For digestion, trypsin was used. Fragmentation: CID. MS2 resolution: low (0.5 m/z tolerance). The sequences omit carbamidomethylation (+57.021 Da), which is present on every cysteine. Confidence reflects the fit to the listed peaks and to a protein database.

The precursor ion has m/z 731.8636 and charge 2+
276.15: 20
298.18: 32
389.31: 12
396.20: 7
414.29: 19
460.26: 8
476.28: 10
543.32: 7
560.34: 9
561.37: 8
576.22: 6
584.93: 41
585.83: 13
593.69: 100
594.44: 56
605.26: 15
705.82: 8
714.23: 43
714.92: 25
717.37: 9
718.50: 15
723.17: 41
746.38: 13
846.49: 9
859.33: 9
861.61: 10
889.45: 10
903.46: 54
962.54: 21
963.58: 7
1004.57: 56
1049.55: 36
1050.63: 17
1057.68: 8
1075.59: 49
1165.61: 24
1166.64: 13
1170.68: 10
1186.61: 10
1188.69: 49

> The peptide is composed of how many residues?
12 residues in total.

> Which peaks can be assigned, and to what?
{"y2": 298.18, "b3-H2O": 396.20, "b3": 414.29, "y4-NH3": 543.32, "y4": 560.34, "y10-H2O++": 584.93, "y10++": 593.69, "b6": 717.37, "precursor-H2O++": 723.17, "y6": 746.38, "y7": 861.61, "b8": 903.46, "y8": 962.54, "y8 M+1": 963.58, "y9": 1049.55, "y9 M+1": 1050.63, "b10": 1165.61, "b10 M+1": 1166.64, "y10": 1186.61}

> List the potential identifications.
* YIHSTDSVFDIR(+10) 99%

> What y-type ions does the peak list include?
y2, y4, y6, y7, y8, y9 and y10.

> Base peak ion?
m/z 593.69 is labelled y10++, which refers to the last 10 residues (HSTDSVFDIR), charge 2+.

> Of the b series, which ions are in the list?
b3, b6, b8 and b10.